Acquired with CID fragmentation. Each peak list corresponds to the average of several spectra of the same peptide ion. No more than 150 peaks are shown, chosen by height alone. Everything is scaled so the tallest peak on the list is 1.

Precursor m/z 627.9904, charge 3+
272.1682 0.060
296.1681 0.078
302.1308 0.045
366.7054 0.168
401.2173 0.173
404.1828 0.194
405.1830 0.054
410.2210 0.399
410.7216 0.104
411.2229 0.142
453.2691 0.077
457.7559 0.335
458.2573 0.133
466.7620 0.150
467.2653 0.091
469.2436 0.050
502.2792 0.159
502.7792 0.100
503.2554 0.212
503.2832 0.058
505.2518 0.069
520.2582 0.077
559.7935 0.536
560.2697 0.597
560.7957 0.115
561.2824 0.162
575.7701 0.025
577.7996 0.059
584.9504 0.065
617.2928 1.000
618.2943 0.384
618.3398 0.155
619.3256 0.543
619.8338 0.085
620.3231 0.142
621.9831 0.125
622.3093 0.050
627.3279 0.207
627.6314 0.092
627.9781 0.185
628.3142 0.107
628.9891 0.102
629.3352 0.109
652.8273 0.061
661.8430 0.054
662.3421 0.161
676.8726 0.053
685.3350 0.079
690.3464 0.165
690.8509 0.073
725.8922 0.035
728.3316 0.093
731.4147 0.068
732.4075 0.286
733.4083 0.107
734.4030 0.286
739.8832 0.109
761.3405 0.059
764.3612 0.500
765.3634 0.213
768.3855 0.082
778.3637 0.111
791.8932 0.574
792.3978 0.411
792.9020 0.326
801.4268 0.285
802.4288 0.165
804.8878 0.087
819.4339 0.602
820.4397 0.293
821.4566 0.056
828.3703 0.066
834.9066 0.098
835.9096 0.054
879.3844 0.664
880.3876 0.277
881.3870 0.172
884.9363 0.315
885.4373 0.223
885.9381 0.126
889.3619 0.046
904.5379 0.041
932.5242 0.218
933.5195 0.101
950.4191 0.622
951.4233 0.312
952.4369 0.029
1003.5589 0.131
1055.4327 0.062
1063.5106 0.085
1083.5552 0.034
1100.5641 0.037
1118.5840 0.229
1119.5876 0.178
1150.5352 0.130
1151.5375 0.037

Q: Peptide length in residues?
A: Its length is 18 residues.

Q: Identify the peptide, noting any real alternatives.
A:
  HRPEVISIADFGGVGDGR (0.99)

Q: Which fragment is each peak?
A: b6(2+) = 366.71, b7-H2O(2+) = 401.22, y4 = 404.18, y4 M+1 = 405.18, b7(2+) = 410.22, b7(2+) M+1 = 410.72, b8-H2O(2+) = 457.76, b8-H2O(2+) M+1 = 458.26, b8(2+) = 466.76, b8(2+) M+1 = 467.27, b9(2+) = 502.28, b9(2+) M+1 = 502.78, y5 = 503.26, b9(2+) M+2 = 503.28, b4 = 520.26, b10(2+) = 559.79, y6 = 560.27, y6 M+1 = 561.28, y12(2+) = 575.77, y7 = 617.29, y7 M+1 = 618.29, b5 = 619.33, b5 M+1 = 620.32, parent-H2O(3+) = 621.98, parent-NH3(3+) = 622.31, parent(3+) = 627.98, parent(3+) M+1 = 628.31, b12-H2O(2+) = 652.83, b12(2+) = 661.84, b13(2+) = 690.35, b13(2+) M+1 = 690.85, b6 = 732.41, b6 M+1 = 733.41, b14(2+) = 739.88, y8 = 764.36, y8 M+1 = 765.36, b15(2+) = 768.39, b7-H2O = 801.43, b7-H2O M+1 = 802.43, b7 = 819.43, b7 M+1 = 820.44, b7 M+2 = 821.46, y9 = 879.38, y9 M+1 = 880.39, y9 M+2 = 881.39, a8 = 904.54, b8 = 932.52, b8 M+1 = 933.52, y10 = 950.42, y10 M+1 = 951.42, y10 M+2 = 952.44, b9 = 1003.56, y11 = 1063.51, b10-H2O = 1100.56, b10 = 1118.58, b10 M+1 = 1119.59, y12 = 1150.54, y12 M+1 = 1151.54

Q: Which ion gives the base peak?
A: m/z 617.2928 is y7: the last 7 residues (GGVGDGR), charge 1+.

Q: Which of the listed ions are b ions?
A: b4, b5, b6, b7, b8, b9, b10, b12, b13, b14 and b15.